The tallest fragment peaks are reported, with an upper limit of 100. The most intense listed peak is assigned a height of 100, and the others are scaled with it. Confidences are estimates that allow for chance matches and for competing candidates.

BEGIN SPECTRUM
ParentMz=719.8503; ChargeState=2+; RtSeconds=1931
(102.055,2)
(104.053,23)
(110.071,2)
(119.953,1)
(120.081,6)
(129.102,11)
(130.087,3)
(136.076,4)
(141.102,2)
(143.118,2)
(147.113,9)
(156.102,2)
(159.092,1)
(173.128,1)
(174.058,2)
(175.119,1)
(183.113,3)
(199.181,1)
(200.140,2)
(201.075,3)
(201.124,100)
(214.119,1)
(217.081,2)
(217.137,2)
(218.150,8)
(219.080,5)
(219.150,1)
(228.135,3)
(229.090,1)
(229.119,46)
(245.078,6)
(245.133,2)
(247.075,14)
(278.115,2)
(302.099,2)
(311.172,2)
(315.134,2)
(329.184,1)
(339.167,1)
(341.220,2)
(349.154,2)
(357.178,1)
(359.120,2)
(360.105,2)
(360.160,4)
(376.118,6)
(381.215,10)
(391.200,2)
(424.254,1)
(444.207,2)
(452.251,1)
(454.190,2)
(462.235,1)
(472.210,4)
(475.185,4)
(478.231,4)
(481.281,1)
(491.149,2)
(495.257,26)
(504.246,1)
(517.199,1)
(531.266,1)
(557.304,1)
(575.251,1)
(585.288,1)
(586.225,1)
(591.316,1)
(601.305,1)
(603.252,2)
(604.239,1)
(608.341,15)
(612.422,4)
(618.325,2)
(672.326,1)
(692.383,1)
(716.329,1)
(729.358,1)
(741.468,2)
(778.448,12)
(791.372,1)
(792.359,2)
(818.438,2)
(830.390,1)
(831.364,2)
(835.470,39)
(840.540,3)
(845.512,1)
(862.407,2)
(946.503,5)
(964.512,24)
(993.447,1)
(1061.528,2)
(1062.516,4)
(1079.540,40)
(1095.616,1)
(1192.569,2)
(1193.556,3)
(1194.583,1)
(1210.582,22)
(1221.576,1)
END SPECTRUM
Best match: DIMDEGGLINYAK - almost certain
Modifications: none; Monoisotopic mass: 1437.6810 Da; Precursor mass error: +3.5 ppm; Matched intensity: 84%; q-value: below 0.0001; Observed mass: 1437.686 Da
Annotated peaks:
102.06: imm(E)
104.05: imm(M)
129.10: y1-H2O
130.09: y1-NH3
136.08: imm(Y)
147.11: y1
200.14: y2-H2O
201.12: a2
217.08: DE-CO internal
217.14: IM-CO internal
218.15: y2
219.08: MD-CO internal
228.14: IN internal
229.12: b2
245.08: DE internal
245.13: IM internal
247.08: MD internal
278.12: NY internal
302.10: DEG internal
341.22: LIN internal
349.15: NYA internal
357.18: EGGL internal
359.12: DEGG internal
360.16: b3
376.12: MDE internal
381.22: y3
391.20: INY internal
462.24: INYA internal
475.19: b4
478.23: y4-NH3
495.26: y4
531.27: y10-H2O++
586.23: b5-H2O
591.32: y5-NH3
608.34: y5
778.45: y7
818.44: y8-NH3
831.36: b8
835.47: y8
946.50: y9-H2O
964.51: y9
1061.53: y10-H2O
1062.52: y10-NH3
1079.54: y10
1192.57: y11-H2O
1193.56: y11-NH3
1210.58: y11

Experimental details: The study covers Nitratidesulfovibrio vulgaris str. Hildenborough and Methanococcus maripaludis S2. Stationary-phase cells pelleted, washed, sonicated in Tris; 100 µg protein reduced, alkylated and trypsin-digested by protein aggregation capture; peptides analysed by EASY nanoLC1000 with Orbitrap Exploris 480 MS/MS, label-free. Recorded for this sample: treatment: monoculture; material: whole cells; medium: CCMA medium, anaerobic, 37 °C; time: stationary phase. Digestion was done with trypsin. Instrument = Orbitrap Exploris 480; fragmentation = HCD.